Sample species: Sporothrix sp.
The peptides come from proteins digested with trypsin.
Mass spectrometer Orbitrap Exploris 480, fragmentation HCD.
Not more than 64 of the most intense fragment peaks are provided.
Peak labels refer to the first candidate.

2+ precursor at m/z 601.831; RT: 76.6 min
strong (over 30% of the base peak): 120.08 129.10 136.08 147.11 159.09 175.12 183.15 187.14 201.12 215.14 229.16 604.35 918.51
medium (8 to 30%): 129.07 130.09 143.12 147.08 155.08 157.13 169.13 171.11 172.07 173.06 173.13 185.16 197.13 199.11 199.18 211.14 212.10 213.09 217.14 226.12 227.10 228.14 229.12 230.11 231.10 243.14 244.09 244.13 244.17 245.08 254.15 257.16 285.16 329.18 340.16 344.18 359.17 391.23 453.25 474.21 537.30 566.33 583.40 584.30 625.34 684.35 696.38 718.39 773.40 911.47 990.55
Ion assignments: 147.11 y1, 604.35 y5, 718.39 y6, 918.51 y8, 172.07 b2, 285.16 b3, 696.38 b7, 129.10 y1-H2O, 130.09 y1-NH3, 229.16 y2-NH3, 257.16 a3, 359.17 int. PNF, 120.08 imm(F)
Possible sequences: {"[Carbamyl]-AGISLNPNFVK": "likely"}
Observed mass: 1201.647 Da